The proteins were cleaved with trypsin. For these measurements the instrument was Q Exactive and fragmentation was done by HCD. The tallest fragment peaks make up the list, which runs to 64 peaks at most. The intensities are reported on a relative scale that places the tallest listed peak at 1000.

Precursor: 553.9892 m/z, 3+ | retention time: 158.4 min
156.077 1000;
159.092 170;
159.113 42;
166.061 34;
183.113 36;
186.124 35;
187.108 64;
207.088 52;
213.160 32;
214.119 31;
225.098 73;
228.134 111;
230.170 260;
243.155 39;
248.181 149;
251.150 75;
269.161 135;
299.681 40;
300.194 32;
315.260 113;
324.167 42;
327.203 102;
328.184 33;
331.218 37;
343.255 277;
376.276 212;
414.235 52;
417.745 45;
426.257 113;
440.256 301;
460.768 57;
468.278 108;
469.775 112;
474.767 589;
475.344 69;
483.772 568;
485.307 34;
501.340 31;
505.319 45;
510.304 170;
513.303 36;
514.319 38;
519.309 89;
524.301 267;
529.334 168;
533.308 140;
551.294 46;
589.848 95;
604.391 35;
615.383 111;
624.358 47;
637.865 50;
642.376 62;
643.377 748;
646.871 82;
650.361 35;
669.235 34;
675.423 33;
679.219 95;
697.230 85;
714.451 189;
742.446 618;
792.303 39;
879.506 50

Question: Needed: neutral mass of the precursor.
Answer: The value is 1658.946 Da, the product of (m/z − 1.00728) and 3.

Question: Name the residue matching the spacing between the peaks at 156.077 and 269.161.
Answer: The gap equals 113.084 and corresponds to leucine or isoleucine (L/I), which has a residue mass of 113.084.

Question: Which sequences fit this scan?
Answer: (tmt)-IWNVHSVLNVLH (0.99)

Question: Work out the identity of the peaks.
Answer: y1 156.077; imm W 159.092; internal SV-CO 159.113; internal NV-CO 186.124; internal SV 187.108; internal HS-H2O 207.088; internal VL 213.160; internal NV 214.119; internal HS 225.098; internal LN 228.134; intact tag 230.170; y2-H2O 251.150; y2 269.161; internal SVL 300.194; a1 315.260; internal VHS 324.167; internal VLN 327.203; b1 343.255; internal SVLN 414.235; b5++ 440.256; b6-H2O++ 474.767; b6++ 483.772; a2 501.340; b7-H2O++ 524.301; b2 529.334; b7++ 533.308; b8++ 589.848; a3 615.383; b9-H2O++ 637.865; b3 643.377; b9++ 646.871; a4 714.451; b4 742.446; b5 879.506

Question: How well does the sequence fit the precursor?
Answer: Calculated m/z 553.9893 implies an error of -0.1 ppm.

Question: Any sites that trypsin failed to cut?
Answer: Missed cleavages: none.

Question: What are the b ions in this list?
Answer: b1, b2, b3, b4, b5, b6, b7, b8 and b9.